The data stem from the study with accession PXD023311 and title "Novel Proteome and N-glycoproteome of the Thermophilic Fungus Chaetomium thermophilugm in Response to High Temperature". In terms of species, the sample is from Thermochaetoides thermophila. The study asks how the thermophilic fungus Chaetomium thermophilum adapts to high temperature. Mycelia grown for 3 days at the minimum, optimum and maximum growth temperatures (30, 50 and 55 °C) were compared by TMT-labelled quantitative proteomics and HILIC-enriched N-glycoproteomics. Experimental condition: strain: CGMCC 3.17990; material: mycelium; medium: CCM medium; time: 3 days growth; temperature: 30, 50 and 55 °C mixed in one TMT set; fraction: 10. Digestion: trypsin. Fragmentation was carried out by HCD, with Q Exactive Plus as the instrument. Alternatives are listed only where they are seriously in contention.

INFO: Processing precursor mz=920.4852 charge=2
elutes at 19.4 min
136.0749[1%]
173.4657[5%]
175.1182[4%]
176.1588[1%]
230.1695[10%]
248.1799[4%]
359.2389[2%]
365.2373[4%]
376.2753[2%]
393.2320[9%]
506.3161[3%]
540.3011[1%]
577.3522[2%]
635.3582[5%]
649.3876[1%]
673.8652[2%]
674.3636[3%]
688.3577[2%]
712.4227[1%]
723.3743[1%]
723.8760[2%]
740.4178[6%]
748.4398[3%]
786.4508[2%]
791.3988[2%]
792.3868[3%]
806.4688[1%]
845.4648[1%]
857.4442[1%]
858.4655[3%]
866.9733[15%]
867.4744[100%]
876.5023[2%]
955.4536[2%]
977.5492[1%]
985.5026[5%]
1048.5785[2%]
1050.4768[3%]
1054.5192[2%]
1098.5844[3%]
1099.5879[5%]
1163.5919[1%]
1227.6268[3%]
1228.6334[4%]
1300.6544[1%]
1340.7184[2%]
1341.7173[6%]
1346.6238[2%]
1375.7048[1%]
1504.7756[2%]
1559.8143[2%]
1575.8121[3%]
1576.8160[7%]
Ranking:
#1 (+229.16)-YFHDYVHAMAK(+229.16) (probable, 90%)
Monoisotopic mass: 1838.9544 Da | Error: +0.8 ppm | Explained intensity: 16% | Bond coverage: 8 of 10 | Protein match: beta-glucosidase (CTHT_0070390, G0SHK8) | Location: 402-412 | Observed mass: 1838.956 Da
Ion assignments: 376.2753 (y1) | 649.3876 (y4) | 786.4508 (y5) | 1048.5785 (y7) | 1163.5919 (y8) | 1300.6544 (y9) | 393.2320 (b1) | 540.3011 (b2) | 792.3868 (b4) | 955.4536 (b5) | 1054.5192 (b6) | 365.2373 (a1) | 136.0749 (imm(Y)) | 230.1695 (whole tag)